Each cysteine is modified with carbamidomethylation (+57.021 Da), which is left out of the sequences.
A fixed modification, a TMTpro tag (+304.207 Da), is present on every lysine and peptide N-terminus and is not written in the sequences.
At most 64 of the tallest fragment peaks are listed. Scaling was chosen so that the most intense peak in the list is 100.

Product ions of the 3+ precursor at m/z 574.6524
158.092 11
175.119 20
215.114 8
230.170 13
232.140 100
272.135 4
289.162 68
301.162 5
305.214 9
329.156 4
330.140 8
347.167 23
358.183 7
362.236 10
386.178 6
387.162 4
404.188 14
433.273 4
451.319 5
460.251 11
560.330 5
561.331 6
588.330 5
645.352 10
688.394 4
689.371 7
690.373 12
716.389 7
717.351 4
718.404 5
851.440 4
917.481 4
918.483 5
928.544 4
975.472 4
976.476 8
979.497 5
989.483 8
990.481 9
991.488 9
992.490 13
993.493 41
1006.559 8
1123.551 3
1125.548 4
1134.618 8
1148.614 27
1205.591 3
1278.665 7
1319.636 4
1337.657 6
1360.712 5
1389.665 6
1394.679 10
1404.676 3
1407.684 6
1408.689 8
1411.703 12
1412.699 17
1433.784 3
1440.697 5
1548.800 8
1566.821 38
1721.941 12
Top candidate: GPEGAP[+15.9949]GKDGGR
Confidence: fair
Peak annotations: y1 175.119 | y2 232.140 | y3 289.162 | y4 404.188 | y7 1006.559 | y9 1134.618 | y11 1360.712 | b1 362.236 | b3 588.330 | b4 645.352 | b5 716.389 | b9 1433.784 | y1-17 158.092 | y2-17 215.114 | y3-17 272.135 | y4-18 386.178 | y4-17 387.162 | a3 560.330 | a5 688.394 | parent 1721.941 | internal P[+15.9949]GKD 718.404 | tag ion 305.214

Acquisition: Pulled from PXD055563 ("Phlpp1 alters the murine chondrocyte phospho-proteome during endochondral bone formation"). The biological material was derived from Mus musculus. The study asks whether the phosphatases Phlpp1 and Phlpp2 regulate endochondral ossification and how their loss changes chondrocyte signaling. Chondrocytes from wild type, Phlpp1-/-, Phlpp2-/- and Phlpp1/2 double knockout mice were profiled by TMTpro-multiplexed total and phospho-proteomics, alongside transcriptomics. The proteins were cleaved with trypsin. Instrument = Orbitrap Fusion Lumos.